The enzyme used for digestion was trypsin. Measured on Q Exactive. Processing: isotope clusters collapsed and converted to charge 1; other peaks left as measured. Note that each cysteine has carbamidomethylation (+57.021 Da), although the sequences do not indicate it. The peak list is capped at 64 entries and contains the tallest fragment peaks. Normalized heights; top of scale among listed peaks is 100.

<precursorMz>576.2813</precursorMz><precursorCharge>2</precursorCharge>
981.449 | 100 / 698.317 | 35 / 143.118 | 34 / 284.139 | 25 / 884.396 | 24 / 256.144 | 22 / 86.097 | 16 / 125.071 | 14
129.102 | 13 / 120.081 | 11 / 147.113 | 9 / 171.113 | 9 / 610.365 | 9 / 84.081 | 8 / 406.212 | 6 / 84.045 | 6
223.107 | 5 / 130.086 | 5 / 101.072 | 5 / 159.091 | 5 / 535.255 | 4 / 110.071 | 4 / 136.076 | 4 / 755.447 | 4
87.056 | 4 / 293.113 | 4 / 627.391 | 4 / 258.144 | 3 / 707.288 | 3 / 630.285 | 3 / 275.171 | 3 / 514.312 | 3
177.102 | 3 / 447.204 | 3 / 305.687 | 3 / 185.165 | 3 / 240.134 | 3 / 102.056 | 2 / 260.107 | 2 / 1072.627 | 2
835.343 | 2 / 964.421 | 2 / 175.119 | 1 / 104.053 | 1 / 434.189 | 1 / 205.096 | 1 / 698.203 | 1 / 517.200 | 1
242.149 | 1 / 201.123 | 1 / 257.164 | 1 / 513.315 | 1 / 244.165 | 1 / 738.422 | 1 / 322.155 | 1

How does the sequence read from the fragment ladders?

At charge 2+, a precursor m/z of 576.2813 gives a neutral mass of 1150.548 Da.

From a start of water plus a proton (19.018), the y ions read from the C-terminal end:
y1 147.113: +128.095 = K
y2 275.171: +128.058 = Q
y3 406.212: +131.041 = M
y4 535.255: +129.043 = E
y5 698.317: +163.062 = Y
y6 884.396: +186.079 = W
y7 981.449: +97.053 = P
Last y ion to MH+: 170.11 = tentatively A + V, or G + L/I, order unknown

Reading, N- to C-terminus: <170.11>PWYEMQK (unresolved stretches are given as masses).

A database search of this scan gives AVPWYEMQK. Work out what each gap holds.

Gap 170.11 -> AV (170.106)
Peptide mass: 1150.548 Da (calculated).

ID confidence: 99%
Labelled peaks: 981.45 y7 | 698.32 y5 | 143.12 a2 | 284.14 int(PW) | 884.40 y6 | 256.14 int(PW-CO) | 129.10 y1-H2O | 147.11 y1 | 171.11 b2 | 84.08 immonium K-NH3 | 406.21 y3 | 84.05 immonium E-H2O | 130.09 y1-NH3 | 101.07 immonium Q | 159.09 immonium W | 535.26 y4 | 136.08 immonium Y | 293.11 int(YE) | 258.14 y2-NH3 | 707.29 int(PWYEM) | 275.17 y2 | 447.20 int(PWY) | 102.06 immonium E | 260.11 int(MQ) | 835.34 int(PWYEMQ) | 964.42 y7-NH3 | 104.05 immonium M | 434.19 y6-NH3 2+